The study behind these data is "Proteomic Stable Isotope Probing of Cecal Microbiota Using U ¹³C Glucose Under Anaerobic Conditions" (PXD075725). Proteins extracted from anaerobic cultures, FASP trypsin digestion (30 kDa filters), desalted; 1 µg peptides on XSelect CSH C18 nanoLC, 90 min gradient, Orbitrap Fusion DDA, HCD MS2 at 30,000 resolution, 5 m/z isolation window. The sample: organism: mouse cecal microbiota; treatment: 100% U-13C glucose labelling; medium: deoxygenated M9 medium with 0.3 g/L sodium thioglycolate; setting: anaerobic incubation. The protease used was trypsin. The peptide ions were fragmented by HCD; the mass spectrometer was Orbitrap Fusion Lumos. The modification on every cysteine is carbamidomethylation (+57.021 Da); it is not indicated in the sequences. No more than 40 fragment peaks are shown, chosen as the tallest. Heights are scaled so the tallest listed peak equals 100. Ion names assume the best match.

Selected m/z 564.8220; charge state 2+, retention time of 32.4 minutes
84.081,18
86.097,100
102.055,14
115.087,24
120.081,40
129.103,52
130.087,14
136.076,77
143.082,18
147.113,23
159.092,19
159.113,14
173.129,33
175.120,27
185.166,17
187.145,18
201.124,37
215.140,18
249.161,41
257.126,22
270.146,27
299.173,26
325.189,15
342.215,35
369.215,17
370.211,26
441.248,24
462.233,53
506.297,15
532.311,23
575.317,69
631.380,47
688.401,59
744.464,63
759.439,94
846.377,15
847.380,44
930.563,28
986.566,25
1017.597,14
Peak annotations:
mz,ion
175.120,y1+
462.233,y4+
575.317,y5+
688.401,y6+
759.439,y7+
986.566,y10+
143.082,b2+
257.126,b4+
370.211,b5+
441.248,b6+
115.087,a2+
342.215,a5+
299.173,int AGGL
86.097,immonium L/I
102.055,immonium E
Call: AAGGLAIIGTER 0.99
Modified residues: none | Elemental formula: C48H85N15O16 | Calculated monoisotopic mass: 1127.6299 Da | Error: -0.4 ppm | Share of listed intensity explained: 46% | Cleavages seen: 7 of 11